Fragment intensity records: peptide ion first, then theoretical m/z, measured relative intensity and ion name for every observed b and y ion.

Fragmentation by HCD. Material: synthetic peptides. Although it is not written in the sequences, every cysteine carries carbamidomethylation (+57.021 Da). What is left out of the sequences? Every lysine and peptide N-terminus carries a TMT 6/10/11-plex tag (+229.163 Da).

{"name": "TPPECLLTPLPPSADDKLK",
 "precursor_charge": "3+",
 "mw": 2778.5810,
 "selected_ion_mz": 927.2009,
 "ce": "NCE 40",
 "mz": [331.218,376.276,423.812,428.271,481.326,489.360,574.358,617.874,654.366,666.400,714.927,771.469,814.397,819.995,846.618,927.481,961.645,1040.565,1076.672,1141.612,1147.709,1176.666,1234.741,1331.793,1351.749,1428.846,1638.983],
 "y": [44,39,24,3,17,11,2,6,39,39,100,4,66,3,34,71,20,26,8,22,7,4,13,26,3,42,8],
 "assignment": ["b1","y1","y3++","b2","y4++","y2","y6++","y7++","b4","y8++","y9++","y10++","b5","y11++","y3","b6","y4","b7","y5","b8","y6","y17++","y7","y8","b10","y9","y11"]}

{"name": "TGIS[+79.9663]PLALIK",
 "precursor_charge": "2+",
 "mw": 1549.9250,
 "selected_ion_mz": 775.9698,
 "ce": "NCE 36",
 "mz": [331.218,376.276,388.239,489.360,501.323,602.444,673.481,786.565,878.459,883.618,949.496],
 "y": [32,100,55,51,35,41,37,7,2,57,3],
 "assignment": ["b1","y1","b2","y2","b3","y3","y4","y5","b6","y6","b7"]}

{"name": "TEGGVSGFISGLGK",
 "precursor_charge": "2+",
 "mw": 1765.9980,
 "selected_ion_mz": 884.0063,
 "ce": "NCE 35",
 "mz": [331.218,376.276,433.297,460.260,517.282,546.381,574.303,603.403,673.372,690.435,760.404,803.519,817.425,950.587,964.494,1007.609,1077.578,1094.641,1164.610,1193.709,1221.631,1250.731,1307.752,1334.715,1391.737,1436.795],
 "y": [44,82,100,74,22,20,46,55,72,98,34,53,34,19,72,45,43,60,27,12,15,16,47,30,14,19],
 "assignment": ["b1","y1","y2","b2","b3","y3","b4","y4","b5","y5","b6","y6","b7","y7","b8","y8","b9","y9","b10","y10","b11","y11","y12","b12","b13","y13"]}

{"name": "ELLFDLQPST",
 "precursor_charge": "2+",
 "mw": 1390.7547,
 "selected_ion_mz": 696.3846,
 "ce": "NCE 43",
 "mz": [120.066,207.098,304.150,359.213,472.297,585.381,732.449,847.476,960.560,1088.619],
 "y": [3,18,34,49,62,56,14,100,7,2],
 "assignment": ["y1","y2","y3","b1","b2","b3","b4","b5","b6","b7"]}